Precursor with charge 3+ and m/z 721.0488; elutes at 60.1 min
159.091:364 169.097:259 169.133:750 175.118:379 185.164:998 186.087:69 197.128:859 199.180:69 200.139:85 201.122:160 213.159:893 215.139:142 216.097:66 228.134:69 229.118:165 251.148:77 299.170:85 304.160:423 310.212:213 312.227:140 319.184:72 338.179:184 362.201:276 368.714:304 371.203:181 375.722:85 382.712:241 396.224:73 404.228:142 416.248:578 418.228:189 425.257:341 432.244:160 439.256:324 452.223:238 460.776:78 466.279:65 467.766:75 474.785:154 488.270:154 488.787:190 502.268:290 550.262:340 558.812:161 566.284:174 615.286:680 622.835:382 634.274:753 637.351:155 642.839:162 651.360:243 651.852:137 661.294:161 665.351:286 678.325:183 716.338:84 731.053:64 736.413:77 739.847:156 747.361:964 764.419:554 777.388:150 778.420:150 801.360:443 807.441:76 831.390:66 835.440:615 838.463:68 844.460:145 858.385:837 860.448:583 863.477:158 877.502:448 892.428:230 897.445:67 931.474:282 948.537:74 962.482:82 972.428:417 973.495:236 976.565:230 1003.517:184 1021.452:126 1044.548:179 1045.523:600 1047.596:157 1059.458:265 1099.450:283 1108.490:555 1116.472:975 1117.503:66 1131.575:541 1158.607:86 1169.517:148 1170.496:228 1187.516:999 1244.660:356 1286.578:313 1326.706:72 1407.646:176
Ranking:
* HLDK[+114.0429]NLPAINALISQDER: 0.99
Modified residues: a diglycine remnant of ubiquitin on K4
Molecular formula: C92H153N29O31
Bond coverage: 10 of 17
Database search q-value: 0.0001
Neutral mass: 2160.125 Da
Order not fixed by the main ion series: H1-L2, D3-L6, P7-A8, S14-D16
What each peak is: 175.118 y1+ | 251.148 b2+ | 299.170 int. AIN | 304.160 y2+ | 338.179 a3+ | 396.224 int. NLPA | 418.228 b6++ | 502.268 b8++ | 558.812 b9++ | 634.274 y5+ | 642.839 b11-NH3++ | 651.360 b11++ | 747.361 y6+ | 807.441 a6+ | 835.440 b6+ | 860.448 y7+ | 863.477 b15-NH3++ | 931.474 y8+ | 1003.517 b8+ | 1045.523 y9+ | 1158.607 y10+ | 1326.706 y12+

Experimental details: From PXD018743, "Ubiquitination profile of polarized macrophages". The sample originates from Mus musculus. Recorded for this sample: material: macrophages; treatment: lipopolysaccharide; extract: K-ε-GG ubiquitin remnant peptide enrichment. Digestion protease: trypsin. The instrument was Q Exactive, and the fragmentation method was HCD.